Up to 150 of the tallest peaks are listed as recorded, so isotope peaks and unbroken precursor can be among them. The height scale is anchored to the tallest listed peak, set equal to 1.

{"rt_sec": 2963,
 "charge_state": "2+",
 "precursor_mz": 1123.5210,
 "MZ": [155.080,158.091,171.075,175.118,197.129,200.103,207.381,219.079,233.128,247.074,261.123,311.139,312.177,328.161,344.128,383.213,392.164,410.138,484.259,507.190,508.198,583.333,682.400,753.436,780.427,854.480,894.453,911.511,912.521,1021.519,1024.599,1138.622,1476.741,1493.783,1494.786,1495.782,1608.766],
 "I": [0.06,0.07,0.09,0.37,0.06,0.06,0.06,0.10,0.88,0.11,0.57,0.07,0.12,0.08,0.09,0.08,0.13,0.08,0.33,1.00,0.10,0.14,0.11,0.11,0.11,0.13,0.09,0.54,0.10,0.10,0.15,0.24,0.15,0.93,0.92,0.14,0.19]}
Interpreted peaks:
175.12 → y1
312.18 → y2
383.21 → y3
484.26 → y4
583.33 → y5
682.40 → y6
753.44 → y7
854.48 → y8
911.51 → y9
1024.60 → y10
1138.62 → y11
1493.78 → y15
247.07 → b2
344.13 → b3
507.19 → b4
158.09 → y1-NH3
1476.74 → y15-NH3
219.08 → a2
233.13 → int PY-CO
261.12 → int PY
392.16 → int MPY
410.14 → int YMD
508.20 → b4 iso1
912.52 → y9 iso1
1494.79 → y15 iso1
1495.78 → y15 iso2
Potential peptides:
1. DMPYMDPSGNNLGTAVVTAHR, secure
Cleavages seen: 15 of 20
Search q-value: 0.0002
Species: Homo sapiens
Order not shown by the fragments: D1-M2, M5-D6, P7-N10

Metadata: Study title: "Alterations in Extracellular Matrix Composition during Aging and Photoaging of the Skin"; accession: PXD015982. The sample comes from Homo sapiens. The study examines how intrinsic aging and photoaging change the proteomic composition of the human dermal extracellular matrix. Skin from six donors in two groups (likely young and aged) was sampled at the hip, the inner arm (sun-protected) and the forearm (sun-exposed). Each sample was split into sequential cellular, soluble ECM and insoluble ECM fractions, which were analysed separately. Sample details: material: skin, hip. Protein cleavage by trypsin. Run on LTQ Orbitrap Velos.